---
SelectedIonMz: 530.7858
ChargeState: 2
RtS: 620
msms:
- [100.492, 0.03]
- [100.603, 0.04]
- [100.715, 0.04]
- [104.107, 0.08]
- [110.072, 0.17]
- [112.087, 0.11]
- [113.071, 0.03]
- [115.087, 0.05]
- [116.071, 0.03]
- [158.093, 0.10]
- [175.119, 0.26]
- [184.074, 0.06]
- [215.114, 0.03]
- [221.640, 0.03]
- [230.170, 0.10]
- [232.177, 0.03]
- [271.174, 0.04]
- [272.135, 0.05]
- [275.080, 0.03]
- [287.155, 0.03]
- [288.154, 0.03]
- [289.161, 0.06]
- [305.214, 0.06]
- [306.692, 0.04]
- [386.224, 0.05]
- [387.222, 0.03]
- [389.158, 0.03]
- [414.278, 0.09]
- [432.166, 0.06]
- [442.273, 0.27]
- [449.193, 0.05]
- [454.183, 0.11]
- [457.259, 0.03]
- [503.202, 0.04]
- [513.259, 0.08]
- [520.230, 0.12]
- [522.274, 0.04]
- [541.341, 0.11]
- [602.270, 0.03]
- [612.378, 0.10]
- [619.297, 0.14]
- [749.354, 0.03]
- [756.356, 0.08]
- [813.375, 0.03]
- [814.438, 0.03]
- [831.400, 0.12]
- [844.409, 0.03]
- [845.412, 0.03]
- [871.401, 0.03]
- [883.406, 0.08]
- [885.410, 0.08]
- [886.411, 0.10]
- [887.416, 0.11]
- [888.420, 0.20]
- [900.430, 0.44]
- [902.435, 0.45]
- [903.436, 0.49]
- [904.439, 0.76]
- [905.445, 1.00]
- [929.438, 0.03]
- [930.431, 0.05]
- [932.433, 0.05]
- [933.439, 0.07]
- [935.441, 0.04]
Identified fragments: immonium H = 110.072; immonium R-NH3 = 112.087; y1-NH3+ = 158.093; y1+ = 175.119; y2-NH3+ = 215.114; y3-NH3+ = 272.135; C(cam)GG internal = 275.080; y3+ = 289.161; whole tag = 305.214; a1+ = 414.278; y4-NH3+ = 432.166; b1+ = 442.273; y4+ = 449.193; y5-NH3+ = 503.202; y5+ = 520.230; precursor-NH3++ = 522.274; b2+ = 541.341; y6-NH3+ = 602.270; b3+ = 612.378; y6+ = 619.297
Sequence: (tmtpro)-HVAC(cam)GGR (confidence 99%)
Calculated mass: 1059.5568 Da
Residues whose order the peaks leave open: none

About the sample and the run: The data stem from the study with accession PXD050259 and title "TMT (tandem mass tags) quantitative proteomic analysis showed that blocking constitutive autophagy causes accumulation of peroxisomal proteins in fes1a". Sample species: Arabidopsis thaliana. The sample: material: seedlings; medium: MS solid medium. Digest: trypsin. Spectra from Q Exactive HF, fragmentation method HCD.